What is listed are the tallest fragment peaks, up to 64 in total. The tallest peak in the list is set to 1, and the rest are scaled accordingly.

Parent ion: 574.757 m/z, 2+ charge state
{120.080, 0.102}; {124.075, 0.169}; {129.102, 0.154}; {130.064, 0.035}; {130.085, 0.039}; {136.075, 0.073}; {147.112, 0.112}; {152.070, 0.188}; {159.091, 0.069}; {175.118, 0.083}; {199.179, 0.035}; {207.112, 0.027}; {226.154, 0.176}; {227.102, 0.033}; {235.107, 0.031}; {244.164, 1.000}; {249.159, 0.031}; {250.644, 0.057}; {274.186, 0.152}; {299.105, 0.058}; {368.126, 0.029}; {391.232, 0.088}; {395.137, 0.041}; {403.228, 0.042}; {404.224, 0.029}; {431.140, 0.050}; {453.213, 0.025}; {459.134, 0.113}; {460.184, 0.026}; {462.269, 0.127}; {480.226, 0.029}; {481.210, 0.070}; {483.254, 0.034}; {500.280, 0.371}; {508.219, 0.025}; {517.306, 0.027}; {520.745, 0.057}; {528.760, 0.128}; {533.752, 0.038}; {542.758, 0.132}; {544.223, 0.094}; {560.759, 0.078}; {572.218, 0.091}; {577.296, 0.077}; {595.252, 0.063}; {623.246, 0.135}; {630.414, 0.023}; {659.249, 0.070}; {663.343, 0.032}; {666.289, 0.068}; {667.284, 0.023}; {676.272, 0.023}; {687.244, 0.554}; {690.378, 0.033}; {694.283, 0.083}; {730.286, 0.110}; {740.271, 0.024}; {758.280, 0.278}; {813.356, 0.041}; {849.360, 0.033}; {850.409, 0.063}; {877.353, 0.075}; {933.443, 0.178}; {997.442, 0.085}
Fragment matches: y1 +K (147.112) | y2 +P (244.164) | y3 +F (391.232) | y4 +A (462.269) | y5 +D (577.296) | b4 (572.218) | b5 +D (687.244) | b6 +A (758.280) | y1-18 (129.102) | y1-17 (130.085) | y2-18 (226.154) | b6-18 (740.271) | a4 (544.223) | a5 (659.249) | a6 (730.286) | internal-FDAF (481.210) | immonium F (120.080) | immonium Y (136.075)
Best match: TYC(cam)FDAFPK, very likely
Calculated mass: 1147.5008 Da; Share of listed intensity explained: 50%; Bond coverage: 5 of 8; Source protein: Abhydrolase domain containing 17A (Abhd17a, A0A087WPG3); Organism: Mus musculus; Measured neutral mass: 1147.499 Da; Stretches of unproven order: T1-F4

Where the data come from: Species of origin: Mus musculus. Conditions of this sample: material: neutrophils; treatment: fMLP; bait GST-Rac1-G15A; extract: GST-Rac1-G15A pull-down, high-pH reversed-phase fractions. The protease here was trypsin. MS/MS on Orbitrap Fusion Lumos, fragmentation by HCD.